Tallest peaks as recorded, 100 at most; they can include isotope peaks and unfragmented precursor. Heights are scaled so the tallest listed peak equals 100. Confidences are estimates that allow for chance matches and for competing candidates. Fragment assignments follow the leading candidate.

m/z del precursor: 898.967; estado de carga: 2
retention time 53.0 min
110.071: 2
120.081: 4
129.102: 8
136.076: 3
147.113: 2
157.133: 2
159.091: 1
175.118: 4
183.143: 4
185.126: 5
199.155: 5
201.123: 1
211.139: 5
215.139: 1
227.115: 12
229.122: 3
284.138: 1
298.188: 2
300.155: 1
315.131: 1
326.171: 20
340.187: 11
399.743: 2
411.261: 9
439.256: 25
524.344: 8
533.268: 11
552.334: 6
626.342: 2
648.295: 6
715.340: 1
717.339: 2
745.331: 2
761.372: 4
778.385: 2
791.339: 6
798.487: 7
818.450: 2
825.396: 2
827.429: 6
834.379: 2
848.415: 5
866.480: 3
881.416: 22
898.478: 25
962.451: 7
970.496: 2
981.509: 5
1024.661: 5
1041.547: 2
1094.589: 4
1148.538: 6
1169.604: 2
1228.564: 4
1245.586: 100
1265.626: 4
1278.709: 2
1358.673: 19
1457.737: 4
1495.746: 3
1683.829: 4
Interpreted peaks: 159.091: W immonium; 175.118: y1; 201.123: internal SI; 284.138: internal PW; 326.171: internal PEV; 340.187: b3; 411.261: a4; 439.256: b4; 524.344: a5; 533.268: y4; 552.334: b5; 648.295: y5; 761.372: y6; 848.415: y7; 962.451: y8; 1148.538: y9; 1228.564: y10-NH3; 1245.586: y10; 1358.673: y11; 1457.737: y12; 1683.829: y14
Top candidate: IPEVLPWNSIDEQTR
ID confidence: 0.90
PTMs: none
Chemical formula: C80H125N21O26
Matched intensity: 60%
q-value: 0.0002
Precursor neutral mass: 1795.919 Da
Order taken from the database: P2-E3, E12-T14

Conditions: Enzyme: trypsin.